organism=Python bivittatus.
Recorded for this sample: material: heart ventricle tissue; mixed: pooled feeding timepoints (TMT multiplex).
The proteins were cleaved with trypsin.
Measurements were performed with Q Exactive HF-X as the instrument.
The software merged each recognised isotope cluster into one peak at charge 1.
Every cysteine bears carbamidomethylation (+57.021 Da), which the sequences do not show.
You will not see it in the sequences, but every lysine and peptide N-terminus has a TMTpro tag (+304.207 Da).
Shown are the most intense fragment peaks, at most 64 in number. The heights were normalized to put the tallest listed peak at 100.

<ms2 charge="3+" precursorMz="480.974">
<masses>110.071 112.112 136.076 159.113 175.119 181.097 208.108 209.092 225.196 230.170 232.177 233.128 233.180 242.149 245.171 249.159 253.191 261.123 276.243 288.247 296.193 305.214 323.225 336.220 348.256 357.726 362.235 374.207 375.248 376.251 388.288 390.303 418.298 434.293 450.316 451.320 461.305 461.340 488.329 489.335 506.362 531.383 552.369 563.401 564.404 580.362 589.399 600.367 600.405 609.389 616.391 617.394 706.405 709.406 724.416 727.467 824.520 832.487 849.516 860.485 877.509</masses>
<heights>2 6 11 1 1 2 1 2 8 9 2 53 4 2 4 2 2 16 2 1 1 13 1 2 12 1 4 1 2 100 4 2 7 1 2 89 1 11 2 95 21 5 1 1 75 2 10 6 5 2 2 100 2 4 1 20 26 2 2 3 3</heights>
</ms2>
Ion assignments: 136.076 -> Y immonium; 233.128 -> int(PY-28); 242.149 -> int(IQ); 261.123 -> int(PY); 305.214 -> whole tag; 348.256 -> a1; 374.207 -> int(PYL); 376.251 -> b1; 434.293 -> y1-17; 451.320 -> y1; 461.340 -> a2; 489.335 -> b2; 564.404 -> y2; 589.399 -> a3; 600.367 -> b3-17; 617.394 -> b3; 727.467 -> y3; 824.520 -> y4; 849.516 -> a5; 860.485 -> b5-17; 877.509 -> b5
Plausible peptides:
* AIQPYLK	60%
* ALQPYIK	35%
These differ only by I and L, which have the same mass.
Precursor neutral mass: 1439.900 Da